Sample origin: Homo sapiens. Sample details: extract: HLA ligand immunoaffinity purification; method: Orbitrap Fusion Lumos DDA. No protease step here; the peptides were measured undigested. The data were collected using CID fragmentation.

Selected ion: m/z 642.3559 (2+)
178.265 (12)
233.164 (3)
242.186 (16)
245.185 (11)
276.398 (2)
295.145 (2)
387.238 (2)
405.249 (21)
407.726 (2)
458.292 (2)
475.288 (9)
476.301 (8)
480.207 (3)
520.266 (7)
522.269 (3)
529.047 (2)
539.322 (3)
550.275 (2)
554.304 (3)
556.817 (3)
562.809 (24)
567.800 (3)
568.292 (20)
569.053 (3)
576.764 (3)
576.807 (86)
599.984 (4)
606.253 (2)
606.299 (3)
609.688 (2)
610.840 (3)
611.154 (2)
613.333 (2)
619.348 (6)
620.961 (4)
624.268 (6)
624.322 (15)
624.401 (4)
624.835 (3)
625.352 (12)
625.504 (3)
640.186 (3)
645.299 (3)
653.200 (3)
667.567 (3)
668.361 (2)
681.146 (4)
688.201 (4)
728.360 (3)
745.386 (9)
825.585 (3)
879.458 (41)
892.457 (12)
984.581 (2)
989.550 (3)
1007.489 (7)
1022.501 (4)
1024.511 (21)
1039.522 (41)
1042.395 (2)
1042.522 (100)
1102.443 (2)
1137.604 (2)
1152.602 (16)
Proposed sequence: IKYPENFFLL 99%
Modified residues: none | Monoisotopic mass: 1282.6962 Da | Precursor mass error: +0.8 ppm | Matched intensity: 69% | Bonds covered: 6 of 9
Ion assignments:
178.265 (12) <?>
233.164 (3) <?>
242.186 (16) <b2>
245.185 (11) <y2>
276.398 (2) <?>
295.145 (2) <internal FF>
387.238 (2) <b3-H2O>
405.249 (21) <b3>
407.726 (2) <?>
458.292 (2) <?>
475.288 (9) <?>
476.301 (8) <?>
480.207 (3) <?>
520.266 (7) <b8++>
522.269 (3) <internal NFFL>
529.047 (2) <?>
539.322 (3) <y4>
550.275 (2) <?>
554.304 (3) <?>
556.817 (3) <?>
562.809 (24) <?>
567.800 (3) <b9-H2O++>
568.292 (20) <b9-NH3++>
569.053 (3) <?>
576.764 (3) <?>
576.807 (86) <b9++>
599.984 (4) <?>
606.253 (2) <?>
606.299 (3) <?>
609.688 (2) <?>
610.840 (3) <?>
611.154 (2) <?>
613.333 (2) <b5-H2O>
619.348 (6) <?>
620.961 (4) <?>
624.268 (6) <?>
624.322 (15) <?>
624.401 (4) <?>
624.835 (3) <?>
625.352 (12) <?>
625.504 (3) <?>
640.186 (3) <?>
645.299 (3) <?>
653.200 (3) <?>
667.567 (3) <?>
668.361 (2) <?>
681.146 (4) <?>
688.201 (4) <?>
728.360 (3) <b6-NH3>
745.386 (9) <b6>
825.585 (3) <?>
879.458 (41) <y7>
892.457 (12) <b7>
984.581 (2) <?>
989.550 (3) <?>
1007.489 (7) <?>
1022.501 (4) <b8-NH3>
1024.511 (21) <y8-H2O>
1039.522 (41) <b8>
1042.395 (2) <?>
1042.522 (100) <y8>
1102.443 (2) <?>
1137.604 (2) <?>
1152.602 (16) <b9>